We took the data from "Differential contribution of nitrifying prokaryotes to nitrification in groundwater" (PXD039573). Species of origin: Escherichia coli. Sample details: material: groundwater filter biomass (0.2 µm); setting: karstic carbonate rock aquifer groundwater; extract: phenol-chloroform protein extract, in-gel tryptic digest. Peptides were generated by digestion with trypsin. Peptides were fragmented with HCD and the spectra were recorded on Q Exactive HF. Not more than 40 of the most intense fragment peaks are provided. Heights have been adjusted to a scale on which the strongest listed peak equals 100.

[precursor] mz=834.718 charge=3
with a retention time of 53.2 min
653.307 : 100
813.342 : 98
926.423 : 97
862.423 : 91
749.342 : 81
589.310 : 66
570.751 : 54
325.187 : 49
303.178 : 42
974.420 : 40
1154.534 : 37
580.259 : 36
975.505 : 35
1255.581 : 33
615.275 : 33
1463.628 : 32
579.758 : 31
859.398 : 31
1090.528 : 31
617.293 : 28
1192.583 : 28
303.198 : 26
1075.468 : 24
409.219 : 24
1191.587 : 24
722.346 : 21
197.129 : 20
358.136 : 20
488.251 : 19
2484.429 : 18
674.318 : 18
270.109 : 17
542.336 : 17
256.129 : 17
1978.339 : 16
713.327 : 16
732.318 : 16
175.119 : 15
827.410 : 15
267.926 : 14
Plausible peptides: {"PVQYEGGGADTTATDIIC[+57.0215]PM[+15.9949]YAR": "98%"}
Modified residues: carbamidomethylation on C18 and oxidation on M20
Molecular formula: C106H164N28O38S2
Monoisotopic mass: 2501.1203 Da
Share of listed intensity explained: 70%
Bonds covered: 16 of 22
Residues whose order the peaks leave open: P1-V2, G7-A9, T12-A13, P19-M20, Y21-A22
Marked peaks: 175.12 [y1] | 409.22 [y3] | 653.31 [y5] | 813.34 [y6] | 926.42 [y7] | 1154.53 [y9] | 1255.58 [y10] | 197.13 [b2] | 325.19 [b3] | 488.25 [b4] | 617.29 [b5] | 674.32 [b6] | 859.40 [b9] | 974.42 [b10] | 1075.47 [b11] | 1463.63 [b15] | 589.31 [y5-64] | 749.34 [y6-64] | 862.42 [y7-64] | 975.51 [y8-64] | 1191.59 [y10-64] | 713.33 [b7-18] | 1192.58 [y10-64+i]